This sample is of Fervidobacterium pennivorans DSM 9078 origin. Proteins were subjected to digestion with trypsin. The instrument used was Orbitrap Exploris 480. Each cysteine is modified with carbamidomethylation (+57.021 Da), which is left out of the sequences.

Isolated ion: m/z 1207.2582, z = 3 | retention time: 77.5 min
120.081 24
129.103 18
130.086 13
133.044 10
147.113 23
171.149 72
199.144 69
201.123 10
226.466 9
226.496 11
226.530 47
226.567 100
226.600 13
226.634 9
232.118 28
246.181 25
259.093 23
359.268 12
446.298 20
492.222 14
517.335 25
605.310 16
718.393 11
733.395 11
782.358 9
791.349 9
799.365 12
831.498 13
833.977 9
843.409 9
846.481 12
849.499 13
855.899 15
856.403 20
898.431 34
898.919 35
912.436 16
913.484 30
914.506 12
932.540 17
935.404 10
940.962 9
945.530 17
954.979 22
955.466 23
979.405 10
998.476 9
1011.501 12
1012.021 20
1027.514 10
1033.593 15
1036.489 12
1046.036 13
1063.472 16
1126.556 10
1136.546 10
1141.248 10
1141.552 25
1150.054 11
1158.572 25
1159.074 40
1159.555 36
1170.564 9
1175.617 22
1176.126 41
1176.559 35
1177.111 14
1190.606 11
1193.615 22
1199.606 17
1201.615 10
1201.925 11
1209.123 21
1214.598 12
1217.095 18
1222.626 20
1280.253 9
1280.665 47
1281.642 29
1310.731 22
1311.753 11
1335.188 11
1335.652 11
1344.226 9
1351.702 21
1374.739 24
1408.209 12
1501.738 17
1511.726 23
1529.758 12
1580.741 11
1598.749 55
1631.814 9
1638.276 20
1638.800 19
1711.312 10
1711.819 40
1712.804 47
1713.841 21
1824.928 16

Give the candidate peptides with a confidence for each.
1) VVFGCNEEQLKPEHQIISCASCTTNSIASIVK | high

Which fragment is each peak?
mz,ion
147.113,y1
246.181,y2
359.268,y3
446.298,y4
517.335,y5
831.498,y8
932.540,y9
1033.593,y10
1193.615,y11
1280.665,y12
1351.702,y13
1511.726,y14
1598.749,y15
1711.819,y16
1824.928,y17
1158.572,y21++
1222.626,y22++
1711.312,y30++
199.144,b2
935.404,b8
1063.472,b9
898.431,b15++
954.979,b16++
1011.501,b17++
1170.564,b20++
129.103,y1-H2O
130.086,y1-NH3
1175.617,y11-H2O
1580.741,y15-H2O
1150.054,y21-NH3++
1046.036,b18-H2O++
171.149,a2
492.222,int PEHQ
605.310,int PEHQI
718.393,int PEHQII
120.081,imm(F)
133.044,imm(C(cam))
1159.074,y21++ 13C

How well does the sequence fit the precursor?
The calculated m/z comes out at 1207.2566, for an error of +1.3 ppm.